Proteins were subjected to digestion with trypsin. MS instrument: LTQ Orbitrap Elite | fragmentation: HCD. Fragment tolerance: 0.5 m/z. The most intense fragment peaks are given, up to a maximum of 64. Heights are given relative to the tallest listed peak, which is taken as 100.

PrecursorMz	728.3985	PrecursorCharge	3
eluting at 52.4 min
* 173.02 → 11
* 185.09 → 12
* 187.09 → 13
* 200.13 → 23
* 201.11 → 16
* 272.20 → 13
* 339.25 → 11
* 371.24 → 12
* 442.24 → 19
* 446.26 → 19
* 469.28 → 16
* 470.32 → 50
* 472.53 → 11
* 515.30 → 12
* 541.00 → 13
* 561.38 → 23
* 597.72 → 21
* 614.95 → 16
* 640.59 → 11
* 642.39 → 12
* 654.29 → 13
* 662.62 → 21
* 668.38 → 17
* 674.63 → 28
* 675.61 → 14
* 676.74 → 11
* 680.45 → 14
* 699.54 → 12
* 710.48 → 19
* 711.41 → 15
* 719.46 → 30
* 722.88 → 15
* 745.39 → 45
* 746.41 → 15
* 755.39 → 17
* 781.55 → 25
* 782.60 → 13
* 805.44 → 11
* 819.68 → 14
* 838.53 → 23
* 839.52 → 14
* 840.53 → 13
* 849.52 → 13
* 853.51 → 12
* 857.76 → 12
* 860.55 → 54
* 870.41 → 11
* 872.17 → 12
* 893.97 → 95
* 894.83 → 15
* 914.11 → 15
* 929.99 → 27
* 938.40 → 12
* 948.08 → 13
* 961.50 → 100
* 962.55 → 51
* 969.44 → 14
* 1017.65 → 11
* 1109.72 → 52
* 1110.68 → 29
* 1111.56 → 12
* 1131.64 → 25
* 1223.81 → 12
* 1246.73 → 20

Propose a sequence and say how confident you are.
  KLDIPTIGVDGITDALDAVEK | 0.99

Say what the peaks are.
  339.25 b3-H2O
  446.26 y4
  469.28 b9^2
  470.32 b4
  561.38 y5
  614.95 y12-H2O^2
  662.62 b13^2
  668.38 b6
  745.39 y7
  746.41 y7 isotope
  755.39 b15^2
  781.55 b7
  782.60 b7 isotope
  838.53 b8
  839.52 b8 isotope
  857.76 y17^2
  860.55 y8
  914.11 y18^2
  961.50 y9
  962.55 y9 isotope
  1109.72 b11
  1110.68 b11 isotope
  1131.64 y11
  1246.73 y12

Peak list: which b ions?
b4, b6, b7, b8, b9, b11, b13 and b15.

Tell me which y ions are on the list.
y4, y5, y7, y8, y9, y11, y12, y17 and y18.

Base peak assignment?
Peak m/z 961.50 -> y9: the last 9 residues (TDALDAVEK), charge 1+.